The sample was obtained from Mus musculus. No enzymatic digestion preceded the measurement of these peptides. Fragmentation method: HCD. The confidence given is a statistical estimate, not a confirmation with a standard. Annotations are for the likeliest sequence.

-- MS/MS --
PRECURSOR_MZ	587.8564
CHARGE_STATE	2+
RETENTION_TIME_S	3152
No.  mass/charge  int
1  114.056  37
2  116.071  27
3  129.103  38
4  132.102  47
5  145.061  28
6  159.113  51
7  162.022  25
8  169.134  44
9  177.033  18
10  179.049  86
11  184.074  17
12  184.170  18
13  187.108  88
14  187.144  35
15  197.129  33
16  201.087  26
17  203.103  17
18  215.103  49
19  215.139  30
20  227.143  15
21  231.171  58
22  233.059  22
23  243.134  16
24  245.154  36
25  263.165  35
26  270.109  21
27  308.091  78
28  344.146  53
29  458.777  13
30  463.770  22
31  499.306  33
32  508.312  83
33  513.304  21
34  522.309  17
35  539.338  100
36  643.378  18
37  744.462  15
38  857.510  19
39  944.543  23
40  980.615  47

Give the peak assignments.
132.102 [y1 +L], 231.171 [y2 +V], 114.056 [b1 +[Acetyl]-A], 201.087 [b2 +S], 643.378 [b6], 857.510 [b8 +TL], 944.543 [b9 +S], 522.309 [b10^2 +V], 270.109 [b3-H2O], 463.770 [b9-H2O^2], 513.304 [b10-H2O^2]

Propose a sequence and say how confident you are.
[Acetyl]-ASSKKVTLSVL
Match confidence: secure, 99%

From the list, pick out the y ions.
y1 and y2.

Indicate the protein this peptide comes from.
Pirin (Pir, Q9D711), residues 2 to 12 (shared; other genes: 2).

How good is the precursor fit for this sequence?
Expected m/z 587.8557; deviation +1.2 ppm.

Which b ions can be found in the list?
b1, b2, b6, b8, b9 and b10.